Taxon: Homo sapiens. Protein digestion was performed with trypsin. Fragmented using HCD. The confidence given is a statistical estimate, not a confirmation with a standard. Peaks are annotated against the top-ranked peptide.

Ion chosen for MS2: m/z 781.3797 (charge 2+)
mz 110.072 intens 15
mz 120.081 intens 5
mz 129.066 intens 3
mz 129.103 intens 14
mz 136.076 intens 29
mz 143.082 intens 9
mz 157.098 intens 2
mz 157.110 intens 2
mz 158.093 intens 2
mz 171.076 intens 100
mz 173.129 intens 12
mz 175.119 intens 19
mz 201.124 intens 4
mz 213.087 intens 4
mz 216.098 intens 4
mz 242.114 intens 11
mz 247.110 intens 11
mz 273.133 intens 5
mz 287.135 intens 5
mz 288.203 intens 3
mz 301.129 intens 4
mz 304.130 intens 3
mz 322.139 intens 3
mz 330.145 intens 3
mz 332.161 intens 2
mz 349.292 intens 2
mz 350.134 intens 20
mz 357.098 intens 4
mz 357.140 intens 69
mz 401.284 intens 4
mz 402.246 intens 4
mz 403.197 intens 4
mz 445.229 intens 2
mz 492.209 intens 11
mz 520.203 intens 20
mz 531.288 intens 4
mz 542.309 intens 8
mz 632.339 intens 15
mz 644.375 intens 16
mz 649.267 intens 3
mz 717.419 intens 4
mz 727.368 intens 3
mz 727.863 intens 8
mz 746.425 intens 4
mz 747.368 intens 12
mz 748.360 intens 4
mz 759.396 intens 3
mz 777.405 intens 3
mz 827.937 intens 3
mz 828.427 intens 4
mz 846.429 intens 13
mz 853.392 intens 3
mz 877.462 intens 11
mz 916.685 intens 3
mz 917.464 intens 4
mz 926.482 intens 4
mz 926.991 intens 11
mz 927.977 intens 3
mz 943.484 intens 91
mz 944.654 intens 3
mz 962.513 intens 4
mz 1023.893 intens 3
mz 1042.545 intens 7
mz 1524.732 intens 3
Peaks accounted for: {"171.076": "b1", "943.484": "y8", "357.140": "b3", "136.076": "Y immonium", "520.203": "b4", "350.134": "internal ADY", "175.119": "y1", "644.375": "y5", "846.429": "y7", "492.209": "a4", "242.114": "b2", "143.082": "a1", "1042.545": "y9", "828.427": "y7-H2O", "401.284": "y3", "288.203": "y2", "759.396": "y6", "157.110": "y1-H2O", "158.093": "y1-NH3"}
Proposed peptides:
  (+42.01)-QADYVPSDQDLLR: 0.99
Modifications: acetylation on the N-terminus
Molecular formula: C67H104N18O25
Error: +1.8 ppm
Matched intensity: 65%
Bond coverage: 11 of 12
Taxon: Homo sapiens
Observed mass: 1560.745 Da